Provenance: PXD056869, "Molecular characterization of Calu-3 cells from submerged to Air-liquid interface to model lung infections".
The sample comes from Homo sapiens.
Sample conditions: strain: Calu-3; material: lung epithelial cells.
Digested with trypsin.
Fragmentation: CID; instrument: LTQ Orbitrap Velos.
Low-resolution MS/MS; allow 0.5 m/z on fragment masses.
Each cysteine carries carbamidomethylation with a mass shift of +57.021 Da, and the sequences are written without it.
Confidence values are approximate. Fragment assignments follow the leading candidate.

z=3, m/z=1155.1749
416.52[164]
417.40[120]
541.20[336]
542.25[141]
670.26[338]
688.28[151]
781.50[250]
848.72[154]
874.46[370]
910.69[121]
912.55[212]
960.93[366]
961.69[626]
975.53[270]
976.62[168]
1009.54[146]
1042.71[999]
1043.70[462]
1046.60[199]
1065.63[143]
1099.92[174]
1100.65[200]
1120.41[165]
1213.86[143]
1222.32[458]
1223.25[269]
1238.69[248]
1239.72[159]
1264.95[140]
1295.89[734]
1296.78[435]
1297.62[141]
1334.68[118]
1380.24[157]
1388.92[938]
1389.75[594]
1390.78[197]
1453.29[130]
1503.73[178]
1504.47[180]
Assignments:
- y3, 416.52
- y6, 781.50
- y7, 910.69
- y8, 1009.54
- y11, 1238.69
- y15 2+, 848.72
- y16 2+, 912.55
- y17 2+, 960.93
- y18 2+, 1042.71
- y19 2+, 1099.92
- y21 2+, 1222.32
- y22 2+, 1295.89
- y23 2+, 1388.92
- y24 2+, 1453.29
- y25 2+, 1503.73
- b5, 688.28
- b6, 874.46
- y12-NH3, 1334.68
- b4-H2O, 541.20
- b5-H2O, 670.26
- y11 iso1, 1239.72
Top hit: CQ[Ammonia-loss]WTEWFDEDYPKSEQLGGDVESYDKIR
Confidence: likely, 75%
Other possibilities: none close
Precursor neutral mass: 3462.503 Da